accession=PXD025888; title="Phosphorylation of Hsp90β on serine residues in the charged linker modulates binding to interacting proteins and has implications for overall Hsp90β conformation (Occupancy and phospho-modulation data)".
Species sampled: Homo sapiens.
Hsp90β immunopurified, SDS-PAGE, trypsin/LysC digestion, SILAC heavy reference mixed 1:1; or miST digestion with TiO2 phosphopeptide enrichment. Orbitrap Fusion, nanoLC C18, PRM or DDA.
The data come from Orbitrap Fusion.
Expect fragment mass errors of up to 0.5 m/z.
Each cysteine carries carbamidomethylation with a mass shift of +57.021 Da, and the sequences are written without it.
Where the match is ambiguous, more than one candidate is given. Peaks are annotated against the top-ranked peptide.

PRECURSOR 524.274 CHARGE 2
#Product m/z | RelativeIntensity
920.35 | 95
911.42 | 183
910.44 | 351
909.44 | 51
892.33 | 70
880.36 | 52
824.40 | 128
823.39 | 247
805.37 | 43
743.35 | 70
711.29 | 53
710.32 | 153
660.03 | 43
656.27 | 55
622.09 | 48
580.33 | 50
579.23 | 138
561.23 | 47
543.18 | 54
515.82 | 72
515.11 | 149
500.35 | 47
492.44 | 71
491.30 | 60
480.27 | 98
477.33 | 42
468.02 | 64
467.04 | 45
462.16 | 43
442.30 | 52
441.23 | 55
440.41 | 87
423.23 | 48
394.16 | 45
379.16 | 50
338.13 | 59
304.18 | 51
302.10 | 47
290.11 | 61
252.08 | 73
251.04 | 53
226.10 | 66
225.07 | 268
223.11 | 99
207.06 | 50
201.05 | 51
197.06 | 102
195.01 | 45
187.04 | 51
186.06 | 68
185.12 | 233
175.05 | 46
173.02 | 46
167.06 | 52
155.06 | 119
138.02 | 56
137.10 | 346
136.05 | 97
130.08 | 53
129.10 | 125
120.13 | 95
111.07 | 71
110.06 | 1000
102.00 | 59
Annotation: y1 +R[Label:13C(6)15N(4)] = 185.12; y3 +TH = 423.23; y4 +G = 480.27; y5 +V = 579.23; y5 2+ = 290.11; y6 +M = 710.32; y7 +L = 823.39; y8 +S = 910.44; b2 +HS = 225.07; b3 +L = 338.13; y1-H2O = 167.06; y2-H2O = 304.18; y4-H2O = 462.16; y5-H2O = 561.23; y7-H2O = 805.37; y8-H2O = 892.33; b2-H2O = 207.06; a2 = 197.06; precursor-H2O 2+ = 515.11; y5 M+1 = 580.33; y6 M+1 = 711.29; y7 M+1 = 824.40; y8 M+1 = 911.42
Top hit: HSLMVGTHR[Label:13C(6)15N(4)] (confidence 0.99)
Modified residues: a heavy SILAC label on R9 | Formula: C37[13C]6H72N12[15N]4O12S | Theoretical neutral mass: 1046.5319 Da | Explained intensity: 41% | Taxon: Homo sapiens | Order not shown by the fragments: T7-H8